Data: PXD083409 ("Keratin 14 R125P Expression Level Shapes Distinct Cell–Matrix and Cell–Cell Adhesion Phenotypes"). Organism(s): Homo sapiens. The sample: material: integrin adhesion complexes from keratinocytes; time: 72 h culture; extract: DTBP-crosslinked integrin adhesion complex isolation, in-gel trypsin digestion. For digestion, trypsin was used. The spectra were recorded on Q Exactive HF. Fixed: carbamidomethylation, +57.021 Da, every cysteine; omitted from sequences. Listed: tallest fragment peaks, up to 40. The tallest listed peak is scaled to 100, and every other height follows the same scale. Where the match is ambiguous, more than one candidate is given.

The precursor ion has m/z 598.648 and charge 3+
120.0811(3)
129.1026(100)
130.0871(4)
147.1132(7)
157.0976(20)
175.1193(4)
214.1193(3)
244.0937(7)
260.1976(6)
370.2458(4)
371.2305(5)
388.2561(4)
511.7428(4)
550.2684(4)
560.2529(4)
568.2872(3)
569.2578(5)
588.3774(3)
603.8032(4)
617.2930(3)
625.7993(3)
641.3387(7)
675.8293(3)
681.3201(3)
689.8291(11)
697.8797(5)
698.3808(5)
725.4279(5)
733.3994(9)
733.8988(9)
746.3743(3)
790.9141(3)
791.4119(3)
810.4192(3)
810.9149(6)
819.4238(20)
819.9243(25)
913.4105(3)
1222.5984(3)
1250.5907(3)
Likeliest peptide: GVGDAINNGRDHSIQIK
Match probability: 99%
Other contenders: nothing close
PTMs: none
Chemical formula: C74H124N26O26
Monoisotopic mass: 1792.9180 Da
Share of listed intensity explained: 80%
Cleavages seen: 10 of 16
Source protein: Laminin subunit alpha-3 (LAMA3, Q16787)
Residues: 2669-2685
Organism: Homo sapiens
Precursor neutral mass: 1792.922 Da
Residues the ladder does not order: G1-V2, N7-D11, S13-I14
Explained peaks:
a2+ 129.1026
y15++ isotope 819.9243
b2+ 157.0976
y15++ 819.4238
y13++ isotope 733.8988
y13++ 733.3994
y1+ 147.1132
y11++ 641.3387
int. GDA 244.0937
y15-NH3++ 810.9149
y2+ 260.1976
y6+ 725.4279
y12++ isotope 698.3808
y3-NH3+ 371.2305
y12++ 697.8797
y3-H2O+ 370.2458
y3+ 388.2561
y1-NH3+ 130.0871
y15-H2O++ 810.4192
y14++ isotope 791.4119
y5+ 588.3774
b3+ 214.1193
y14++ 790.9141